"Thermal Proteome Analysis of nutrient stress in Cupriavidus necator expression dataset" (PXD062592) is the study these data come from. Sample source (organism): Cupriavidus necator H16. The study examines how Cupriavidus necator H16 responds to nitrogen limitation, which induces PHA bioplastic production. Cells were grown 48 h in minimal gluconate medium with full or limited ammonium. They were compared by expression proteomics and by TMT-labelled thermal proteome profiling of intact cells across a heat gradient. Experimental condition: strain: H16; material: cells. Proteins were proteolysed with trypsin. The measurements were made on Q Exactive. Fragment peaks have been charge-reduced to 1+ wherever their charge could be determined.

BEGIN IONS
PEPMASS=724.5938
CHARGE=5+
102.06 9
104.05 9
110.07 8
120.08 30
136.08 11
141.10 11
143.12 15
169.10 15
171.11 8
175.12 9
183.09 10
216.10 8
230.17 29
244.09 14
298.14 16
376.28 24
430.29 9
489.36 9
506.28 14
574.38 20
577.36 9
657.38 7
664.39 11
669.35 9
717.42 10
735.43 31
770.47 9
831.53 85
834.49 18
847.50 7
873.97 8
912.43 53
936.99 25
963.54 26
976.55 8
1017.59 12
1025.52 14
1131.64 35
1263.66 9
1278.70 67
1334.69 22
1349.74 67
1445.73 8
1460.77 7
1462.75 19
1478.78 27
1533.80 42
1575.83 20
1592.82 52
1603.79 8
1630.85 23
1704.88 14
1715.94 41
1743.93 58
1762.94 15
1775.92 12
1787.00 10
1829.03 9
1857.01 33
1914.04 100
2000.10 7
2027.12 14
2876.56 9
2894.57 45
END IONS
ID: [+229.1629]-SLFSAVEMAPRDPILGLNEAFNADTRPTK[+229.1629]
Match confidence: 99%
PTMs: a TMT 6/10/11-plex tag on the N-terminus and a TMT 6/10/11-plex tag on K29; Elemental formula: C155[13C]8H262N40[15N]2O48S; Calculated monoisotopic mass: 3617.9281 Da; Matched intensity: 71%; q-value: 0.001; From protein: Aminotransferase (tyrB1, Q0KCH9); Location: 2-30; Protein's organism: Cupriavidus necator; Stretches of unproven order: S1-L2, M8-D12, A23-D24, T25-R26, P27-T28
Matched peaks:
mz,ion
376.28,y1
574.38,y3
831.53,y5
1017.59,y7
1131.64,y8
1278.70,y9
1349.74,y10
1478.78,y11
1592.82,y12
1762.94,y14
430.29,b2
577.36,b3
664.39,b4
735.43,b5
834.49,b6
963.54,b7
1533.80,b12
1630.85,b13
1743.93,b14
1857.01,b15
1914.04,b16
2027.12,b17
1460.77,y11-H2O
717.42,b5-H2O
1715.94,a14
1829.03,a15
141.10,internal AP-CO
143.12,internal AV-CO
169.10,internal AP
171.11,internal AV
216.10,internal NE-CO
244.09,internal NE
102.06,E immonium
104.05,M immonium
120.08,F immonium
230.17,whole tag